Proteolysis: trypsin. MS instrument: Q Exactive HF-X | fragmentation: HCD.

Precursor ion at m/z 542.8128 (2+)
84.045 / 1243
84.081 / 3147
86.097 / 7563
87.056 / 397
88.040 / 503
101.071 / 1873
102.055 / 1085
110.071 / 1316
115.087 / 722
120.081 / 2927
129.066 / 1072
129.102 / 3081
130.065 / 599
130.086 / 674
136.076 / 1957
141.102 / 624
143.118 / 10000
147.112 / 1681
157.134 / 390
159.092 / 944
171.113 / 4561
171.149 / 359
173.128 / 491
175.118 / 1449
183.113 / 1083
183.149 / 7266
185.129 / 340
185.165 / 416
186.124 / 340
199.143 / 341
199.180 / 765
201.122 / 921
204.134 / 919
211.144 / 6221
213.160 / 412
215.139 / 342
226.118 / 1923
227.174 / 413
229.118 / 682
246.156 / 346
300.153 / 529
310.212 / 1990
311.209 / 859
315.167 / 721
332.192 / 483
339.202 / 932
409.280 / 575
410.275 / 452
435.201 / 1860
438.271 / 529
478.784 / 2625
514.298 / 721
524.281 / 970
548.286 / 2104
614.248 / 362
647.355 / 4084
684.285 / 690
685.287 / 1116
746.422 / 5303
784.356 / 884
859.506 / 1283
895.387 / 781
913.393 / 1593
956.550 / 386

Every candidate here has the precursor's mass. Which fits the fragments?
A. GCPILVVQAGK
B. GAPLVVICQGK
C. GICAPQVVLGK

The peptide is GAPLVVICQGK (B). Counting the matched b and y ions gives 3 for A, 15 for B and 4 for C.

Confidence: 99%
Identified fragments:
L/I immonium 86.097
y7 746.422
y6 647.355
K-NH3 immonium 84.081
y1-H2O 129.102
y9++ 478.784
y5 548.286
internal PLV 310.212
b3 226.118
a2 101.071
y4 435.201
y1 147.112
y8 859.506
Q-NH3 immonium 84.045
b2 129.066
b4 339.202
y2 204.134
a4 311.209
y3-NH3 315.167
y10++ 514.298
y1-NH3 130.086
internal PLVV 409.280
b5 438.271
y3 332.192
a5 410.275
y9 956.550
y2-H2O 186.124